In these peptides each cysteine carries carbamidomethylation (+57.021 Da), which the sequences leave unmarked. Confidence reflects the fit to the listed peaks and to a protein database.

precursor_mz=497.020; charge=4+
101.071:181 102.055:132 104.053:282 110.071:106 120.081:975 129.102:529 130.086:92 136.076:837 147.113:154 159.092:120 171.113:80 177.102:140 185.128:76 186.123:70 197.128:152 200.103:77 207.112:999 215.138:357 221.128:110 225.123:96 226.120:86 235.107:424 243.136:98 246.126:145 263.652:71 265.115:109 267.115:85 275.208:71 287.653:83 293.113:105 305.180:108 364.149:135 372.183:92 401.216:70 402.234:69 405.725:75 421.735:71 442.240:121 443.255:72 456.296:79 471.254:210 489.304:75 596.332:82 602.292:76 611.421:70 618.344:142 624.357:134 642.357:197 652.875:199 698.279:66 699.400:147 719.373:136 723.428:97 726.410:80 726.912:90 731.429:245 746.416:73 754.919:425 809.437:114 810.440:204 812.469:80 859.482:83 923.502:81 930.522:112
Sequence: AYELGFIRPQPATVHTGK
Conf.: 0.99
Elemental formula: C91H141N25O25
Intensity explained: 64%
Backbone bonds with an ion: 11 of 17
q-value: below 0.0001
Observed mass: 1984.051 Da
Order taken from the database: A1-Y2, R8-Q10, P11-A12, T13-V14, T16-G17
Interpreted peaks:
| m/z | ion |
|---|---|
| 101.071 | imm(Q) |
| 102.055 | imm(E) |
| 110.071 | imm(H) |
| 120.081 | imm(F) |
| 129.102 | y1-H2O |
| 130.086 | y1-NH3 |
| 136.076 | imm(Y) |
| 147.113 | y1 |
| 171.113 | int LG |
| 186.123 | y2-H2O |
| 207.112 | a2 |
| 215.138 | int EL-CO |
| 225.123 | int EL-H2O |
| 226.120 | int PQ |
| 235.107 | b2 |
| 243.136 | int EL |
| 293.113 | int YE |
| 305.180 | y3 |
| 364.149 | b3 |
| 405.725 | y8^2 |
| 442.240 | y4 |
| 596.332 | y11^2 |
| 642.357 | y6 |
| 652.875 | y12^2 |
| 726.410 | y13^2 |
| 726.912 | y13^2+i |
| 754.919 | y14^2 |
| 810.440 | y8 |
Probable co-eluting peptide: AGKDVMTDKPGVTTFAQLEDVKK/5 at m/z 496.46, with y2 275.208, b5 471.254, y4 489.304, b6 602.292, y5 618.344, y6 731.429, y7 859.482, y8 930.522

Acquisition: Cleavage enzyme: trypsin. The instrument was Orbitrap Exploris 480, and the fragmentation method was HCD.